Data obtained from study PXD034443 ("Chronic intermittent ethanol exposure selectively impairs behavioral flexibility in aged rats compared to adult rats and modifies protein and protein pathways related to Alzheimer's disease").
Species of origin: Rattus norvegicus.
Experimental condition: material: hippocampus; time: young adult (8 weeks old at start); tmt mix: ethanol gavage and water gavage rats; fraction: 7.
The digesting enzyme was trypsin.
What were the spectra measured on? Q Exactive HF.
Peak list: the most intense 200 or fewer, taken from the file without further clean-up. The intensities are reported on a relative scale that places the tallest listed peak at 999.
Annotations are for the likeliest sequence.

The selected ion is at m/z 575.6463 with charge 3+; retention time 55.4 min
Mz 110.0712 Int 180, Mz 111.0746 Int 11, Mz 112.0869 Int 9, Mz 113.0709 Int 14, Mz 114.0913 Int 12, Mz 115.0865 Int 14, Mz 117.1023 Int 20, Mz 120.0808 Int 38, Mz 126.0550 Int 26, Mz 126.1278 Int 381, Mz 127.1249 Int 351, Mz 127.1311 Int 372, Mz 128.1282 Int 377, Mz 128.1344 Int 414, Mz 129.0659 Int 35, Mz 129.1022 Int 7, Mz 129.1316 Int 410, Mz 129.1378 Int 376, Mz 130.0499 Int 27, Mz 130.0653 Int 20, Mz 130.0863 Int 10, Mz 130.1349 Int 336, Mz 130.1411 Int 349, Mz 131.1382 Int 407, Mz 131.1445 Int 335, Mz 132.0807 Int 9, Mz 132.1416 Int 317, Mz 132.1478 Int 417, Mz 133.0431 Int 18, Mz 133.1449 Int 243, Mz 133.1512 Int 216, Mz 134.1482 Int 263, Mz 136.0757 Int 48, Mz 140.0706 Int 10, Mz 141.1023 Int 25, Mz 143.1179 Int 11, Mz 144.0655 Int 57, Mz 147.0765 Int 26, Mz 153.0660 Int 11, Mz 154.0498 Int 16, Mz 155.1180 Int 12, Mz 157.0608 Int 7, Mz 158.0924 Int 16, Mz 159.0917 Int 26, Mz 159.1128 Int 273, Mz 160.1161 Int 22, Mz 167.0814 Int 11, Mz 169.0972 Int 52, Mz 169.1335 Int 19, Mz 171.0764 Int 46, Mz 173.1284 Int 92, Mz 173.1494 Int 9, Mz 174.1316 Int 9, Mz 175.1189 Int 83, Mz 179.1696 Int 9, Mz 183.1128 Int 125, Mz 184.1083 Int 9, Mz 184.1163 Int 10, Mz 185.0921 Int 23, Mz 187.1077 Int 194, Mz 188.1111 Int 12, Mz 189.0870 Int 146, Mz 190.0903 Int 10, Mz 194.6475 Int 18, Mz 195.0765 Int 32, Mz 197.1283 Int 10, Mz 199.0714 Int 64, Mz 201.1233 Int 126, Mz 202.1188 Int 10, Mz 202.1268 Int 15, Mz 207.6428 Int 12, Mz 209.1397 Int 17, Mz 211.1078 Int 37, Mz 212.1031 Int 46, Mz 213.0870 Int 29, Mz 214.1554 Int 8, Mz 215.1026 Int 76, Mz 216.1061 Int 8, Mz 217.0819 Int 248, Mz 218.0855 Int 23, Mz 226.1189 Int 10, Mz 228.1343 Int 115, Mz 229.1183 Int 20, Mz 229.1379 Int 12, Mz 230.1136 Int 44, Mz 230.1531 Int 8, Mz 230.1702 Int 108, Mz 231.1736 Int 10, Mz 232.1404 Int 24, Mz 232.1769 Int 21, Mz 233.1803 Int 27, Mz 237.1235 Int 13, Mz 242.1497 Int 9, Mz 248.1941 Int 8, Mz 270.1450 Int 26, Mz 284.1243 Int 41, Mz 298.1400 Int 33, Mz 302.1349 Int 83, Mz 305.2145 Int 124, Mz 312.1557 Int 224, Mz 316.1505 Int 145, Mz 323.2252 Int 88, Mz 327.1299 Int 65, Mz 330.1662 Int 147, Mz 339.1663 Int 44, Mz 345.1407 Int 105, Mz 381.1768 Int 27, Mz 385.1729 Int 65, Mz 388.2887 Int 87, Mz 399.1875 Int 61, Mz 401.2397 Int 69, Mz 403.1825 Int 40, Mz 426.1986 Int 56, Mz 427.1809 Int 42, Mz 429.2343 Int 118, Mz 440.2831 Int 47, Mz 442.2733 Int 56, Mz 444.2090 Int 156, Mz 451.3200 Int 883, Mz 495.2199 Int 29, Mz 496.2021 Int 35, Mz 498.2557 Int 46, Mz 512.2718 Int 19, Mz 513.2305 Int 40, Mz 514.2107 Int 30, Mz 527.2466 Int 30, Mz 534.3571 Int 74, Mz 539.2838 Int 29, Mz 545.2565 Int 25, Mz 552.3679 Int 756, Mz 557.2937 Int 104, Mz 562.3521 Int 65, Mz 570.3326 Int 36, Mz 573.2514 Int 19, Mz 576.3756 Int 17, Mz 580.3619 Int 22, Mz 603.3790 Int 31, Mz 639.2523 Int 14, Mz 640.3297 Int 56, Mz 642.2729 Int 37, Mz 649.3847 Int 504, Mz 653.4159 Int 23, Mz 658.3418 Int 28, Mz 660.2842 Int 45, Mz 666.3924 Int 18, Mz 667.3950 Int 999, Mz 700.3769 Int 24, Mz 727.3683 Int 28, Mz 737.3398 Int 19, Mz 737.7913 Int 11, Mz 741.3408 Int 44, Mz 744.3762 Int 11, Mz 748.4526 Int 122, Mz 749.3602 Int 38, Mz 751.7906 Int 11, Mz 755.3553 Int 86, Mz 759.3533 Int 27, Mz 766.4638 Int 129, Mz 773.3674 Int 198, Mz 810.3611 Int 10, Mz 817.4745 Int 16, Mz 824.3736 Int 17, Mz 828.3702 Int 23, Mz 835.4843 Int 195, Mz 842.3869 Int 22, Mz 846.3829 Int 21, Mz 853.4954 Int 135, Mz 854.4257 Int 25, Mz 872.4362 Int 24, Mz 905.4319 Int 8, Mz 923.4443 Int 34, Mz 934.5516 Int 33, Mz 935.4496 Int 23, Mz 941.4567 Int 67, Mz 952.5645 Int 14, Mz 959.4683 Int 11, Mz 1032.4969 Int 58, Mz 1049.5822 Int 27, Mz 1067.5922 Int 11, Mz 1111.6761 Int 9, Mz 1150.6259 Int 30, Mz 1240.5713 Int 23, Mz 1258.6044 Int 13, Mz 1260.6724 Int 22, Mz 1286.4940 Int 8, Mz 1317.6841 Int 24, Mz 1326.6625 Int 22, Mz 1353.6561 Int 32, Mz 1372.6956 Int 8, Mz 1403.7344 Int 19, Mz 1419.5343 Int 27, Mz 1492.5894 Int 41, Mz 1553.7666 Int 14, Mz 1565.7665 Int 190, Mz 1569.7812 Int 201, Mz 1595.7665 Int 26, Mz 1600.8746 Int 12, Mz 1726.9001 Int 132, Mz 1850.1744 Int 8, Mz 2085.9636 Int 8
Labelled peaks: 126.13 tag reporter, 127.12 tag reporter, 127.13 tag reporter, 128.13 tag reporter, 128.13 tag reporter, 129.13 tag reporter, 129.14 tag reporter, 130.13 tag reporter, 130.14 tag reporter, 131.14 tag reporter, 131.14 tag reporter, 132.14 tag reporter, 132.15 tag reporter, 133.14 tag reporter, 133.15 tag reporter, 134.15 tag reporter, 159.11 internal VS-CO, 160.12 internal VS-CO 13C, 169.10 internal VS-H2O, 173.13 a2, 174.13 a2 13C, 183.11 b2-H2O, 184.12 b2-H2O 13C, 187.11 internal VS, 188.11 internal VS 13C, 189.09 internal SE-CO, 190.09 internal SE-CO 13C, 199.07 internal SE-H2O, 201.12 b2, 202.12 internal QT-CO, 202.13 b2 13C, 211.11 internal EV-H2O, 212.10 internal QT-H2O, 215.10 internal DV, 216.11 internal DV 13C, 217.08 internal SE, 218.09 internal SE 13C, 228.13 internal VQ, 229.12 internal EV, 229.14 internal VQ 13C, 230.11 internal QT, 284.12 internal DVS-H2O, 298.14 internal SEV-H2O, 302.13 internal DVS, 305.21 whole tag, 312.16 b3-H2O, 316.15 internal SEV, 327.13 internal QTD-H2O, 330.17 b3, 345.14 internal QTD, 401.24 a4, 403.18 internal TDVS, 429.23 b4, 444.21 internal SEVQ, 451.32 y1, 534.36 y2-H2O, 539.28 b5-H2O, 552.37 y2, 557.29 b5, 640.33 b6-H2O, 649.38 y3-H2O, 658.34 b6, 667.40 y3, 748.45 y4-H2O, 755.36 b7-H2O, 766.46 y4, 773.37 b7, 835.48 y5-H2O, 853.50 y5, 854.43 b8-H2O, 872.44 b8, 934.55 y6-H2O, 941.46 b9-H2O, 952.56 y6, 959.47 b9, 1049.58 y7-H2O, 1067.59 y7, 1150.63 y8-H2O
Candidate peptides:
1) ISEVQTDVSVDTK[TMTpro]	0.99
Modifications: a TMTpro tag on K13
Elemental formula: C67[13C]7H126N16[15N]2O28
Calculated mass: 1723.9164 Da
Error: +0.4 ppm
Cleavages seen: 11 of 12
Protein: Twinfilin-1 (Twf1, Q5RJR2)
Residues: 159-171
Precursor neutral mass: 1723.917 Da
Order not fixed by the main ion series: I1-S2